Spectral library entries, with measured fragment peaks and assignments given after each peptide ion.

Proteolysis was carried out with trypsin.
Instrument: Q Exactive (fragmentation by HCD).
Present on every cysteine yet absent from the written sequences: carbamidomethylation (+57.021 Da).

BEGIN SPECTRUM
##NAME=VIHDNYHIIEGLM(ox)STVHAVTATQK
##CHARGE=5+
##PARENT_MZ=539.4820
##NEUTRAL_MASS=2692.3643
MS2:
185.165 / 47 a2, 199.180 / 37 int(II-CO), 207.113 / 9, 209.103 / 14 int(HA)
213.160 / 13 b2, 227.175 / 19 int(II), 230.114 / 12 int(TQ), 231.113 / 14
235.074 / 8 int(M(ox)S), 237.134 / 8 int(VH), 240.134 / 14, 249.123 / 16
251.150 / 8 int(IH), 253.093 / 10 int(HD), 257.161 / 10 y2-H2O, 258.145 / 40 y2-NH3
275.172 / 10 y2, 276.156 / 11, 300.155 / 23 int(IEG), 308.172 / 7 int(VHA)
320.135 / 12, 334.133 / 27, 350.219 / 15 b3, 376.219 / 20 y3
390.675 / 27, 409.220 / 7 int(TVHA), 425.213 / 8 int(STVH), 426.211 / 37
428.238 / 44 y8++, 438.131 / 19, 440.209 / 100 b7++, 447.217 / 8
447.256 / 13 y4, 477.772 / 9 y9++, 482.754 / 10, 488.239 / 8 b8-NH3++
496.251 / 10, 496.751 / 63 b8++, 511.738 / 7, 530.200 / 15 int(HDNY)
548.304 / 32 y5, 553.294 / 23 b9++, 562.807 / 8 y11-H2O++, 567.259 / 18
571.812 / 38 y11++, 579.287 / 8 b5, 596.791 / 11, 613.331 / 11 y12-CH4SO++
617.815 / 17 b10++, 636.326 / 8 y12-H2O++, 643.285 / 8, 645.330 / 23 y12++
646.326 / 79 b11++, 647.375 / 17 y6, 667.258 / 14, 671.747 / 8
718.410 / 28 y7, 742.351 / 20 b6, 780.342 / 10, 801.360 / 8
849.465 / 22, 855.468 / 17 y8, 879.410 / 22 b7, 992.494 / 9 b8
END SPECTRUM
Chance of being right: 99%